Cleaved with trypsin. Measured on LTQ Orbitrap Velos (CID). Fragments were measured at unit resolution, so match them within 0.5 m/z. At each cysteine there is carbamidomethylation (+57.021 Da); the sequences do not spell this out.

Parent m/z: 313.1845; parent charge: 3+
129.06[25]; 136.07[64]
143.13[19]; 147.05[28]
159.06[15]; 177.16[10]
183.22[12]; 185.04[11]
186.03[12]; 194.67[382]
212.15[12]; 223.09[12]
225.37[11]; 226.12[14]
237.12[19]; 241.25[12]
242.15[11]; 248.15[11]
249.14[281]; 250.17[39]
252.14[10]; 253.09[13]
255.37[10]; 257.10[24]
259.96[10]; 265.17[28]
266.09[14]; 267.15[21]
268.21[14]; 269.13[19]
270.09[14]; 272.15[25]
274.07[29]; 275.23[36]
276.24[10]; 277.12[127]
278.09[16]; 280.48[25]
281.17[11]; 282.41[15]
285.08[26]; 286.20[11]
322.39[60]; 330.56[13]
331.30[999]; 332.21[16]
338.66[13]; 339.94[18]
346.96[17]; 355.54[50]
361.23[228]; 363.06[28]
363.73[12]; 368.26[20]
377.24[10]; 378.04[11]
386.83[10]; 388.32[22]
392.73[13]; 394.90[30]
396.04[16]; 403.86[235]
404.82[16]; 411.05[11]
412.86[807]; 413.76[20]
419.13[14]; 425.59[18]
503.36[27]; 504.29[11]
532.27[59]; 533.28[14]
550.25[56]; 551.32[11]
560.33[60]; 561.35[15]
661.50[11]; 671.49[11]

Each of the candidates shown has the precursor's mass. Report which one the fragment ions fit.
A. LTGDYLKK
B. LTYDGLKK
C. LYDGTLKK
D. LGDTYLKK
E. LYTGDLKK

Final answer: E, LYTGDLKK.

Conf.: very high, 99%
Assignments:
- 331.30: y(6)++
- 412.86: y(7)++
- 194.67: y(3)++
- 249.14: a(2)
- 403.86: y(7)-H2O++
- 361.23: b(3)-NH3
- 277.12: b(2)
- 136.07: immonium Y
- 560.33: y(5)
- 532.27: b(5)-H2O
- 550.25: b(5)
- 275.23: y(2)
- 147.05: y(1)
- 503.36: y(4)
- 129.06: y(1)-H2O
- 388.32: y(3)
- 561.35: y(5) M+1
- 533.28: b(5)-H2O M+1
- 504.29: y(4) M+1
- 551.32: b(5) M+1